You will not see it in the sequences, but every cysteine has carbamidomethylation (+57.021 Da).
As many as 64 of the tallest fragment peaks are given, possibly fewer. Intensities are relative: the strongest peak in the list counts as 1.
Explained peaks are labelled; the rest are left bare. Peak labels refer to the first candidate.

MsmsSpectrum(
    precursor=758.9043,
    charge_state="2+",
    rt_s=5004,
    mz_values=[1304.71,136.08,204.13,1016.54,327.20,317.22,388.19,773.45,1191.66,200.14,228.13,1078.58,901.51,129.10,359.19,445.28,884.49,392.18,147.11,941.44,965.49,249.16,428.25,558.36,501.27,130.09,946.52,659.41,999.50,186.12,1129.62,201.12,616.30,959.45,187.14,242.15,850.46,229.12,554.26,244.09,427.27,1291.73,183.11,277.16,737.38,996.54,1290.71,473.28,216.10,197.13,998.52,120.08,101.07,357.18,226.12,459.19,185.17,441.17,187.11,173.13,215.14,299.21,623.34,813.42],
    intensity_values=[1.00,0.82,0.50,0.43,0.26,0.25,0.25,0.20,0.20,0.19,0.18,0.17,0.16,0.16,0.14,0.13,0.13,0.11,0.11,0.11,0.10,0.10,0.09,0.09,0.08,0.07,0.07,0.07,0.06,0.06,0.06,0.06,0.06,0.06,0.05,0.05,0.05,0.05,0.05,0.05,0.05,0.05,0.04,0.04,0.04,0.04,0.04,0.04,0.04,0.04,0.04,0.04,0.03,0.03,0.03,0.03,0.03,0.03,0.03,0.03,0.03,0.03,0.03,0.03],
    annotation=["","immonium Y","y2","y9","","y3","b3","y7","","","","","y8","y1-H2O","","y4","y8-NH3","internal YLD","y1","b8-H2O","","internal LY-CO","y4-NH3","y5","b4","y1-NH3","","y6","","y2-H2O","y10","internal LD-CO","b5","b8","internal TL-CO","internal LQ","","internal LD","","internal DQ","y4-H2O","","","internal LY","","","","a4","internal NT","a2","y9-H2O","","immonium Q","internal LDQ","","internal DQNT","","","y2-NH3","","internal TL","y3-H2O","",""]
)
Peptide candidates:
#1 [Gln->pyro-Glu]-QLYLDQNTLQIGK	99%
Precursor mass error: +0.5 ppm
Backbone bonds with an ion: 10 of 12
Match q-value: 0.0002
Neutral mass: 1515.794 Da
Residues the ladder does not order: Q1-Y3

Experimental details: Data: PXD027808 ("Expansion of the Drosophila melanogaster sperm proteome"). The sample was sourced from Drosophila melanogaster. Proteomic analysis of sperm isolated from seminal vesicles of Drosophila melanogaster males to expand the sperm proteome. Sperm came from 7-day-old virgin and mated males, about 300 males pooled per replicate, with two biological replicates per condition planned. Sample details: strain: w1118; material: sperm from seminal vesicles; time: 7 days old; medium: cornmeal medium. enzyme=trypsin. Instrument of acquisition: Q Exactive.